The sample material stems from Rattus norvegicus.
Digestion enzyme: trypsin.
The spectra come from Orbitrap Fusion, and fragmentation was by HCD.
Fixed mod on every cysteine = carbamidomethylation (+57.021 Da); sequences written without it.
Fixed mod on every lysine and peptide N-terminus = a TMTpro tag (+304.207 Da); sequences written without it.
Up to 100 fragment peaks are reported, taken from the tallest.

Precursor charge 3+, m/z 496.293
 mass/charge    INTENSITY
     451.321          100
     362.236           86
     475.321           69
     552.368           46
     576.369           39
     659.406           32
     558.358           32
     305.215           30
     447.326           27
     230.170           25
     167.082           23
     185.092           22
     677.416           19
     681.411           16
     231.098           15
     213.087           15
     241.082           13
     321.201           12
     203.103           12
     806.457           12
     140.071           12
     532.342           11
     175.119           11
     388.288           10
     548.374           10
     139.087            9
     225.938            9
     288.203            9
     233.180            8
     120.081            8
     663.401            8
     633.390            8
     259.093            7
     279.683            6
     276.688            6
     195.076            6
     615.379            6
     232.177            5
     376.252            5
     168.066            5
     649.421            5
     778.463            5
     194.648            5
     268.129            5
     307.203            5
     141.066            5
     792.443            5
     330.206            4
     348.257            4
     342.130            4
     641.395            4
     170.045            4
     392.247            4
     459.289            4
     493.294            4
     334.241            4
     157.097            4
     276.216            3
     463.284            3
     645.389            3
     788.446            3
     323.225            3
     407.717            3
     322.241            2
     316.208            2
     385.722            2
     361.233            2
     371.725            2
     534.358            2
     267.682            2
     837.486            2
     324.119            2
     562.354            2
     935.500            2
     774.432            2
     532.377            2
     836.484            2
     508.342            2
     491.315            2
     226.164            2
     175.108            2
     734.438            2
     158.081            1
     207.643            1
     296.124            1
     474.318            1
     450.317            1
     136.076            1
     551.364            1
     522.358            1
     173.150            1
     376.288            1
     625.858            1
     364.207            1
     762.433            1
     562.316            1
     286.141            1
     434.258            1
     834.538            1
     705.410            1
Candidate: GLTTEETK (99%)
Chemical formula: C52[13C]14H113N11[15N]4O22
Intensity explained: 68%
Cleavages seen: 7 of 7
Measured neutral mass: 1485.857 Da
Fragment matches: 175.108 -> int(TT-CO); 185.092 -> int(TT-H2O); 203.103 -> int(TT); 213.087 -> int(TE-H2O); 226.164 -> y_1^2; 231.098 -> int(TE); 241.082 -> int(EE-H2O); 259.093 -> int(EE); 267.682 -> y_2-H2O^2; 276.688 -> y_2^2; 305.215 -> tag ion; 334.241 -> a_1; 362.236 -> b_1; 447.326 -> a_2; 451.321 -> y_1; 475.321 -> b_2; 534.358 -> y_2-H2O; 548.374 -> a_3; 552.368 -> y_2; 558.358 -> b_3-H2O; 576.369 -> b_3; 649.421 -> a_4; 659.406 -> b_4-H2O; 663.401 -> y_3-H2O; 677.416 -> b_4; 681.411 -> y_3; 778.463 -> a_5; 788.446 -> b_5-H2O; 792.443 -> y_4-H2O; 806.457 -> b_5; 935.500 -> b_6